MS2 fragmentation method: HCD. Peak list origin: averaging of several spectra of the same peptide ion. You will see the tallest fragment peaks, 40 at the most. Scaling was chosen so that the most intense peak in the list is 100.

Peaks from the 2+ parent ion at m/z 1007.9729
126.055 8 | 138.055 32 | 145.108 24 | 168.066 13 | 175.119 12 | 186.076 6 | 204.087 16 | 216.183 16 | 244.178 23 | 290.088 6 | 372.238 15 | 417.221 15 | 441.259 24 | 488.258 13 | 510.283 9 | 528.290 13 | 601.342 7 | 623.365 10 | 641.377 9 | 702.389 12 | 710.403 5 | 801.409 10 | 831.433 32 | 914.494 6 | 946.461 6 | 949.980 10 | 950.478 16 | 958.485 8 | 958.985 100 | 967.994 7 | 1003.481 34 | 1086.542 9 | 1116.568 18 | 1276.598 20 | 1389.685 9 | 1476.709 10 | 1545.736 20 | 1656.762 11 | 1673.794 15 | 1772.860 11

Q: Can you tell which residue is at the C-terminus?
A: Arginine, written R.

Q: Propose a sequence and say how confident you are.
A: [iTRAQ4plex]-VQS[Phospho]SLC[Carbamidomethyl]LGDETLAGGQR
Match confidence: very likely, 95%
Close rivals: none

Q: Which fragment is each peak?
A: prec-H3PO4++ = 958.985, y10 = 1003.481, y8 = 831.433, intact tag = 145.108, b3-H3PO4 = 441.259, b1 = 244.178, y12 = 1276.598, y15-H3PO4 = 1545.736, y11 = 1116.568, a1 = 216.183, y16-H3PO4 = 1673.794, b2 = 372.238, y4 = 417.221, y5 = 488.258, b4-H3PO4 = 528.290, y7 = 702.389, y1 = 175.119, b6-H3PO4 = 801.409, y14 = 1476.709, b5-H3PO4 = 641.377, y13 = 1389.685, b9-H3PO4 = 1086.542, y6 = 601.342, b7-H3PO4 = 914.494, y9 = 946.461

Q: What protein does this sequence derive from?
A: Coiled-coil domain-containing protein 88B (Ccdc88b, Q4QRL3), residues 1382 to 1398.

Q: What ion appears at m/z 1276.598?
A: The peak at m/z 1276.598 belongs to y12, i.e. the last 12 residues (CLGDETLAGGQR), charge 1+.

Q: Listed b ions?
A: b1 and b2.